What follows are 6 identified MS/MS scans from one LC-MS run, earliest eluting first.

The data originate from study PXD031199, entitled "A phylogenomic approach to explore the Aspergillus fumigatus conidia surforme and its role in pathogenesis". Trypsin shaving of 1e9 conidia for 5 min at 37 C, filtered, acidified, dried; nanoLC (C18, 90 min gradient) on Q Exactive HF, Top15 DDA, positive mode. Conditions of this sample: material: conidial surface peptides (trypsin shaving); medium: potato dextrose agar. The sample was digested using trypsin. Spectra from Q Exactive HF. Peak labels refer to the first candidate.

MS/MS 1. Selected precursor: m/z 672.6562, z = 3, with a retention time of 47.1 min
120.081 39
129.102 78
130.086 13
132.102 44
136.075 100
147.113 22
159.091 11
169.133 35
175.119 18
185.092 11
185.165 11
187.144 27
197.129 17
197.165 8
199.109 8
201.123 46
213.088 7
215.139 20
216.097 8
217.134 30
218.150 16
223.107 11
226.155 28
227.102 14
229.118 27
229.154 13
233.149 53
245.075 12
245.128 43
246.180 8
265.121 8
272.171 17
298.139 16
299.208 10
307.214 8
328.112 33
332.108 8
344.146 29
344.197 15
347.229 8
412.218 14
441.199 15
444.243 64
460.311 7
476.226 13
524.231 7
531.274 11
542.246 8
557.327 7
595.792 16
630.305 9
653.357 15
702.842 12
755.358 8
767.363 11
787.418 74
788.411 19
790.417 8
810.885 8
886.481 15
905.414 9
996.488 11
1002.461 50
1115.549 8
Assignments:
132.10  y1
136.08  immonium Y
201.12  a2
215.14  y2-H2O
229.12  b2
233.15  y2
332.11  internal DES
344.15  b3
412.22  internal DPKA
441.20  b4
595.79  b11^2
702.84  b13^2
755.36  b7
767.36  b14^2
810.89  b15^2
996.49  b9
1002.46  y9-H2O
1115.55  b10-H2O
First choice: VEDPKADLQHGVDESYTL 99%
Observed mass: 2014.947 Da

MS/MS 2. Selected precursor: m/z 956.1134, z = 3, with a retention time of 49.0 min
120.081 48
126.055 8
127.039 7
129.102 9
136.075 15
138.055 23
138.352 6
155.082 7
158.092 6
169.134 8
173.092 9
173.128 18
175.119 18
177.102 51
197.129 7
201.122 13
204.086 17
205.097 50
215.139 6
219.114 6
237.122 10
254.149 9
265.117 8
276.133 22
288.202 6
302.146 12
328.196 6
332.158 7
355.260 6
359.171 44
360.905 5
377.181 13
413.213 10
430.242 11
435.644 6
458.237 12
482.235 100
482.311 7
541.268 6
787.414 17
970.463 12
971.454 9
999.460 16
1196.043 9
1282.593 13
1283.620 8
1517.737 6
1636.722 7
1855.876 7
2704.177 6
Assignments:
120.08  immonium F
136.08  immonium Y
155.08  internal AT-H2O
158.09  y1-NH3
173.09  internal AT
173.13  internal TV-CO
175.12  y1
177.10  a2
201.12  internal TV
205.10  b2
219.11  internal FA
237.12  internal TY-CO
265.12  internal TY
276.13  b3
302.15  y3-NH3
359.17  b4-H2O
377.18  b4
458.24  b5-H2O
482.24  y4
970.46  y8
999.46  y18^2
1196.04  y21^2
1282.59  y11
First choice: GFATVTYEGGETSQRPSQPYIDYGSR 90%
Observed mass: 2865.318 Da

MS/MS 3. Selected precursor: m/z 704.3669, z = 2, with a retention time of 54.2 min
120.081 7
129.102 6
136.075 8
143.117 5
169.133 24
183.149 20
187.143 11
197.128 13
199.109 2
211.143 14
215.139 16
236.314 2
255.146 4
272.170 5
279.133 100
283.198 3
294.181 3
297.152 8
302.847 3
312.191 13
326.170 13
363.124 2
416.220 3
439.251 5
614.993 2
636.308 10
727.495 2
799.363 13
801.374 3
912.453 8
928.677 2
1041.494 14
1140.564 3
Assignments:
136.08  immonium Y
143.12  a2
255.15  y2-NH3
272.17  y2
326.17  internal PVE
416.22  y4
439.25  internal IPVE
636.31  y6
799.36  y7
912.45  y8
1041.49  y9
1140.56  y10
First choice: GIPVELYGYGSPR 99%
Observed mass: 1406.719 Da

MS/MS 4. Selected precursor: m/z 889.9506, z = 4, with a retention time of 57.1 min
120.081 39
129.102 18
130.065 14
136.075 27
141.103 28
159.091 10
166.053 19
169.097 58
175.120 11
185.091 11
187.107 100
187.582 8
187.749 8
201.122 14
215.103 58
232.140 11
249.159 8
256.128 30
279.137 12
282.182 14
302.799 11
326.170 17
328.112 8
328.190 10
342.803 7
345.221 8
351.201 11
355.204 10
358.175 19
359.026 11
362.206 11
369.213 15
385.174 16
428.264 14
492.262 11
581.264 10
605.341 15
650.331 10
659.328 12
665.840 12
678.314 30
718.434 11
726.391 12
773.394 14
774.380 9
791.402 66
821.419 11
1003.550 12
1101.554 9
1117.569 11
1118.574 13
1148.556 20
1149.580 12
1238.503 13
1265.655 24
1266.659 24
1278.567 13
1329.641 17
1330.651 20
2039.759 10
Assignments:
120.08  immonium F
136.08  immonium Y
175.12  y1
187.11  a2
215.10  b2
232.14  y2
256.13  internal SPA
282.18  internal PAI
326.17  internal PLD
328.11  internal PDD
328.19  b3
345.22  y3
351.20  y6-NH3^2
358.18  internal PPY
369.21  internal PAIS
385.17  internal PASE
492.26  y4
605.34  y5
678.31  internal PLDTNH
718.43  y6
1101.55  b10-NH3
1117.57  y9
1118.57  b10
1265.66  y11-CH4SO
1266.66  y11-CH4SO+i
1329.64  y11
1330.65  y11+i
First choice: DVIPLDTNHLPPYPAISPASEPDDFHILM[Oxidation]LGR 90%
Observed mass: 3555.773 Da

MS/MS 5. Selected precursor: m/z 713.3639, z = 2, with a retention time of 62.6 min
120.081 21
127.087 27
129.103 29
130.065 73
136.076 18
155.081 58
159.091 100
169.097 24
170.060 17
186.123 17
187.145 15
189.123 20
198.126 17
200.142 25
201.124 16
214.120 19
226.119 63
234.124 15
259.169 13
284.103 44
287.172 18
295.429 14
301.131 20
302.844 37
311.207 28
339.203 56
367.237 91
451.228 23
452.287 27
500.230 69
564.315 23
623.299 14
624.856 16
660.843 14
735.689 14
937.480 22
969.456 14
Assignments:
127.09  a2
155.08  b2
159.09  immonium W
189.12  y2
198.13  a3
226.12  b3
339.20  internal PGAI
451.23  b6
452.29  internal PGAIL
564.32  b7
937.48  b10
First choice: GPAPGAILMEWNVA 85%
Observed mass: 1424.713 Da

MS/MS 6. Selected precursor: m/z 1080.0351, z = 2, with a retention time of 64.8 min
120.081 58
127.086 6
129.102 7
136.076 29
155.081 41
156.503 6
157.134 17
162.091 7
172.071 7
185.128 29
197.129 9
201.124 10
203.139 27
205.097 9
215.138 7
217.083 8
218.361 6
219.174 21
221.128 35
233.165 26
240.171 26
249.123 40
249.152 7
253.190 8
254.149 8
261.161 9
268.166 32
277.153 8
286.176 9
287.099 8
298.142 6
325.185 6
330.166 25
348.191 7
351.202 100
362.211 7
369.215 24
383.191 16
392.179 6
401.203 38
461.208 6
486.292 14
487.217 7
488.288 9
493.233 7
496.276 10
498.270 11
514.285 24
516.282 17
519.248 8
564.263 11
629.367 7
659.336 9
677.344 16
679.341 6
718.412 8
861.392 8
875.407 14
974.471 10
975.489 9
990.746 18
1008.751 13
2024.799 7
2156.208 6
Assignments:
120.08  immonium F
136.08  immonium Y
157.13  a2
185.13  b2
203.14  y2
268.17  b3-H2O
286.18  b3
287.10  internal NGD
330.17  internal LTD
369.22  internal PGIT
383.19  b4-H2O
392.18  internal DLY
401.20  b4
486.29  a5
496.28  b5-H2O
514.29  b5
516.28  internal PGITF
629.37  internal PGITFI
659.34  b6-H2O
677.34  b6
718.41  y7
875.41  b8-H2O
First choice: ALTDLYDTVNGDYPGITFIA 90%
Observed mass: 2158.056 Da